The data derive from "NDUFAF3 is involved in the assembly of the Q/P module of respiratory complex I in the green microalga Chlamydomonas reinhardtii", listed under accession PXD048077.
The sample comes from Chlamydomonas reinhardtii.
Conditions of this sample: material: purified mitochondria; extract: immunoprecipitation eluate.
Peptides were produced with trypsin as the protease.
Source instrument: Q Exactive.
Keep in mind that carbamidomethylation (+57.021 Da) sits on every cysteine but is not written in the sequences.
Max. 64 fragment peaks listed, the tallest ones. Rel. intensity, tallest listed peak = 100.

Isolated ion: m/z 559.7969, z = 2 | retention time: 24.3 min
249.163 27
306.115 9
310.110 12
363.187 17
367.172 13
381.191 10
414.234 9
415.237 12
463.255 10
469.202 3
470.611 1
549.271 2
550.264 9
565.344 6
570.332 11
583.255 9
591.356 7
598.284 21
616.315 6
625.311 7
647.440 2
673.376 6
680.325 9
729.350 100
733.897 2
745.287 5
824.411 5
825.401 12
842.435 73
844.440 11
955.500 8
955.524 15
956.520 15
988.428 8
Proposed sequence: YLINH[+15.9949]VSEK [tentative]
Neutral mass: 1117.579 Da
Peak labels:
249.163 27 a(2)
306.115 9 none
310.110 12 none
363.187 17 y(3)
367.172 13 int(NH[+15.9949]V)
381.191 10 int(INH[+15.9949])
414.234 9 none
415.237 12 none
463.255 10 none
469.202 3 int(H[+15.9949]VSE)
470.611 1 none
549.271 2 none
550.264 9 none
565.344 6 none
570.332 11 none
583.255 9 none
591.356 7 none
598.284 21 y(5)-NH3
616.315 6 none
625.311 7 none
647.440 2 none
673.376 6 none
680.325 9 none
729.350 100 y(6)
733.897 2 none
745.287 5 none
824.411 5 y(7)-H2O
825.401 12 y(7)-NH3
842.435 73 y(7)
844.440 11 none
955.500 8 none
955.524 15 y(8)
956.520 15 y(8) isotope
988.428 8 none